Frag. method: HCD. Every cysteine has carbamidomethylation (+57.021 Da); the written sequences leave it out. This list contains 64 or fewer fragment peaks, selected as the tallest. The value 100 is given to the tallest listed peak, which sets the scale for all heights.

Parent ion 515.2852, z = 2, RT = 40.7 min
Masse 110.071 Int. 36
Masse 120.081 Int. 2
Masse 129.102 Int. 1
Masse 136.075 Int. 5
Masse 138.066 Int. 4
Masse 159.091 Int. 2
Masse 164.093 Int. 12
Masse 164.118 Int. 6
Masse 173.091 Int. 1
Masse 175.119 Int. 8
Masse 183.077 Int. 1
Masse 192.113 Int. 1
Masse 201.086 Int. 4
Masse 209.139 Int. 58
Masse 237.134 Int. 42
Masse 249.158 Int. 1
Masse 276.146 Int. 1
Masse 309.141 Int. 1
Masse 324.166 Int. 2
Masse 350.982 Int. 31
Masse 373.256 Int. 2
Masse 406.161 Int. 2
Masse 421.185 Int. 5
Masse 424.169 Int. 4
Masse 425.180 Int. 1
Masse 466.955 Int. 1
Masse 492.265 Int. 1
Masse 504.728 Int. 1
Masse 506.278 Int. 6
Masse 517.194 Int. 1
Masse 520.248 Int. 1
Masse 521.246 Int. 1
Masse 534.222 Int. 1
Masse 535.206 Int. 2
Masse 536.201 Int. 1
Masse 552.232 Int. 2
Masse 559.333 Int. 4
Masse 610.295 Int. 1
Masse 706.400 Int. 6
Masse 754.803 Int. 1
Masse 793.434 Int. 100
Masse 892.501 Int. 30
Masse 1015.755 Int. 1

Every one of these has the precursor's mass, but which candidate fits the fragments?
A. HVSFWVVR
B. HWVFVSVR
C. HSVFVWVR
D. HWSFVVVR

Pick A, HVSFWVVR. Compare the matched b and y ions: 8 for A, 2 for B, 5 for C and 3 for D.

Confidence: 99%
Assignments: y6 793.43, a2 209.14, b2 237.13, immonium H 110.07, y7 892.50, y1 175.12, y5 706.40, p-H2O^2 506.28, internal-SFW 421.19, y4 559.33, immonium F 120.08, immonium W 159.09, b3 324.17, y3 373.26